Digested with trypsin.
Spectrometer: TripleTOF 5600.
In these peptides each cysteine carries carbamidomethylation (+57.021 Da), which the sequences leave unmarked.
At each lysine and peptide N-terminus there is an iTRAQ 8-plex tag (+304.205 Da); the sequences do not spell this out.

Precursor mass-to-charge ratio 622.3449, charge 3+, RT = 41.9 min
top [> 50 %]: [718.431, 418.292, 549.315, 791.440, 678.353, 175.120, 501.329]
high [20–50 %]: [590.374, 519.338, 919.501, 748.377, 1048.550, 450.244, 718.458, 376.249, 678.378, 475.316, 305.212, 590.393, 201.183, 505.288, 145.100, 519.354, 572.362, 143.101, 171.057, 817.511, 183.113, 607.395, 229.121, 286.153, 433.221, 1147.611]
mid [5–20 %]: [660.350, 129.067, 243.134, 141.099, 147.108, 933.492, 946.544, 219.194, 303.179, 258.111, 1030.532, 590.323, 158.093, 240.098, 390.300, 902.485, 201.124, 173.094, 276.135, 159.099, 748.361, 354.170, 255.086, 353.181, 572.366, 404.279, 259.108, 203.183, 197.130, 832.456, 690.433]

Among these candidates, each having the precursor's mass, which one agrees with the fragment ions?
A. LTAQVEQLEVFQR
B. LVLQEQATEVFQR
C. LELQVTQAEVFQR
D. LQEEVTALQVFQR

A = LTAQVEQLEVFQR.

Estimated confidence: high, 90%
Fragment ions: 175.120 y1+, 303.179 y2+, 450.244 y3+, 549.315 y4+, 678.353 y5+, 791.440 y6+, 919.501 y7+, 1048.550 y8+, 1147.611 y9+, 418.292 b1+, 519.338 b2+, 590.374 b3+, 718.431 b4+, 817.511 b5+, 946.544 b6+, 158.093 y1-NH3+, 286.153 y2-NH3+, 433.221 y3-NH3+, 660.350 y5-H2O+, 902.485 y7-NH3+, 1030.532 y8-H2O+, 501.329 b2-H2O+, 572.366 b3-H2O+, 390.300 a1+, 173.094 internal TA, 240.098 internal EQ-H2O, 243.134 internal LE, 258.111 internal EQ, 276.135 internal FQ, 305.212 cleaved tag